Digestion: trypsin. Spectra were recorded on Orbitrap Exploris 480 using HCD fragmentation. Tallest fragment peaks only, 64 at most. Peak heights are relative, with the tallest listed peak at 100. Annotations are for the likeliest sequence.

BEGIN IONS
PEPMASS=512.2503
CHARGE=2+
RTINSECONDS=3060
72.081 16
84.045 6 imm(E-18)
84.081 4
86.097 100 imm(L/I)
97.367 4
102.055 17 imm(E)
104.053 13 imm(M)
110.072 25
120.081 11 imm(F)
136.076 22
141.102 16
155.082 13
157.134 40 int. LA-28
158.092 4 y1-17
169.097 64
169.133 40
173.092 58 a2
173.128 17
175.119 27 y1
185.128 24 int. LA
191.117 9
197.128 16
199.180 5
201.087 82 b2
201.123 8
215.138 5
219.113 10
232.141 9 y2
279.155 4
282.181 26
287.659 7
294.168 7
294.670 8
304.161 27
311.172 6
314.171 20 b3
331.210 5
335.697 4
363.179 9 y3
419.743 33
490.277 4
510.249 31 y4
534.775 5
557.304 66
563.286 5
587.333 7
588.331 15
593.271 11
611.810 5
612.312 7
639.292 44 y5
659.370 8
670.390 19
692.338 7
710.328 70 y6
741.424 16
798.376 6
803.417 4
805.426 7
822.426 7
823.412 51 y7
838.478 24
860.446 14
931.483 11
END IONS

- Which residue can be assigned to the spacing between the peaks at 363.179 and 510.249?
  Spacing 147.070 -> phenylalanine (F), residue mass 147.068.

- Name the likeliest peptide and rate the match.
  * AELAEFMGR: 0.99

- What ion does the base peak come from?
  The peak at m/z 86.097 is assigned to imm(L/I), which represents the immonium ion of leucine or isoleucine.

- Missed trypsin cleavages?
  None.

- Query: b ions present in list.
  b2 and b3.